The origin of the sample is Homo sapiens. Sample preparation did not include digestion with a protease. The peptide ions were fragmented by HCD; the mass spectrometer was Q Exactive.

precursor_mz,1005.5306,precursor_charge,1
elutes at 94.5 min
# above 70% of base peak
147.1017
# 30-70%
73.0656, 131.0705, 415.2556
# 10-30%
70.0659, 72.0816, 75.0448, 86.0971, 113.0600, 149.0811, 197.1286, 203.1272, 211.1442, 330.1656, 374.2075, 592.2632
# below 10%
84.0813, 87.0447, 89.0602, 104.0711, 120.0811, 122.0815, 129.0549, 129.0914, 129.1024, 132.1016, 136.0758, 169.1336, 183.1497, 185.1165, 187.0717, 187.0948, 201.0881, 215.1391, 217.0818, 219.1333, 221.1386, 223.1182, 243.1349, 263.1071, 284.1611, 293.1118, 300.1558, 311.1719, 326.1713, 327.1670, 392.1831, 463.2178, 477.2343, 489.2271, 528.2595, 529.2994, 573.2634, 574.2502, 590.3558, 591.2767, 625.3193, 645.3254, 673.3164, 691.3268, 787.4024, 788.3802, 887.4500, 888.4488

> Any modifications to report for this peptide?
Negative.

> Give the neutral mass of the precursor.
It is 1004.523 Da, since (m/z − 1.00728) × 1 gives that value.

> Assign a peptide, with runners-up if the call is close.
{"SELFNPVSL": "very strong"}

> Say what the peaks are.
132.1016 y1
219.1333 y2
415.2556 y4
529.2994 y5
217.0818 b2
330.1656 b3
477.2343 b4
591.2767 b5
787.4024 b7
573.2634 b5-18
574.2502 b5-17
284.1611 internal PVS
311.1719 internal NPV
70.0659 immonium P
72.0816 immonium V
86.0971 immonium L/I
120.0811 immonium F

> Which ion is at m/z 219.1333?
The ion observed at m/z 219.1333 is y2. It represents the last 2 residues (SL), charge 1+.

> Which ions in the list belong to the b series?
b2, b3, b4, b5 and b7.